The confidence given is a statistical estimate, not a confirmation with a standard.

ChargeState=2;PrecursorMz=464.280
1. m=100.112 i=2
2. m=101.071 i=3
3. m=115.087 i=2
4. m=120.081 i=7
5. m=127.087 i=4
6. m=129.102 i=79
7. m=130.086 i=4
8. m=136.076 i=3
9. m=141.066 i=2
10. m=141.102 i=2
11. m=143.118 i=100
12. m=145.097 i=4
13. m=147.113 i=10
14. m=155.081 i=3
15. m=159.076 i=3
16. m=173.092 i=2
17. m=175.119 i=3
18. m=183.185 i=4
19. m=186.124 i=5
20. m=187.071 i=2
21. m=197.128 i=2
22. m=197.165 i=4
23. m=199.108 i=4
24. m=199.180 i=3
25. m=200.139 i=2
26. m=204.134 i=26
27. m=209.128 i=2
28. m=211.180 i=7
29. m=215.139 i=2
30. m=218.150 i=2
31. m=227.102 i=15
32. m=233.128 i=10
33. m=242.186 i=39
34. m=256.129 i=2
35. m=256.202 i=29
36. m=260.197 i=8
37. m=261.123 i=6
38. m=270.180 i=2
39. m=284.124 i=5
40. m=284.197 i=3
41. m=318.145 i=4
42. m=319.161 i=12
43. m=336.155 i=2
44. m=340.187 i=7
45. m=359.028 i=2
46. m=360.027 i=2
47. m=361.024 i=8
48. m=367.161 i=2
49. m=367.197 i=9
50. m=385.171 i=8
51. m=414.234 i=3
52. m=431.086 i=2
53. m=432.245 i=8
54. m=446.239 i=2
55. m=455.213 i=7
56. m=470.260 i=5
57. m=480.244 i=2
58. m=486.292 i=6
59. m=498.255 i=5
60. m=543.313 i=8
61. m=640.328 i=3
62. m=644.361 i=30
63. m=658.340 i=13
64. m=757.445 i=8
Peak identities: 143.12 -> a1 | 129.10 -> y1-18 | 242.19 -> y2-18 | 644.36 -> y6 | 256.20 -> a2 | 147.11 -> y1 | 385.17 -> internal-TGPE | 757.45 -> y7 | 260.20 -> y2 | 543.31 -> y5 | 340.19 -> internal-PEI | 486.29 -> y4 | 284.12 -> internal-GPE | 130.09 -> y1-17 | 284.20 -> b2 | 256.13 -> internal-TGP
Proposed sequence: [+57.0215]-IITGPEIK, probability 90%
Monoisotopic mass: 926.5437 Da
Backbone bonds with an ion: 6 of 7
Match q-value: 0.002
Measured neutral mass: 926.545 Da
Residues the ladder does not order: P5-E6

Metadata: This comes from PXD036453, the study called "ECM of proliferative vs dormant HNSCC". Species in the dataset: Homo sapiens and Mus musculus. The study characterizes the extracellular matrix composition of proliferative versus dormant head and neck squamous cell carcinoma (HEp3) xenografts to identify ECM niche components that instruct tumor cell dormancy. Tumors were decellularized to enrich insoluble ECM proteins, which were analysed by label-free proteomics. Tumors mechanically disrupted, decellularized by sequential buffer extraction (CNCS kit) to enrich insoluble ECM; reduced (DTT), alkylated, PNGaseF-deglycosylated, Lys-C/trypsin digested, desalted; label-free LC-MS/MS on Orbitrap. Digest: trypsin. The mass spectrometer used for acquisition was LTQ Orbitrap Velos.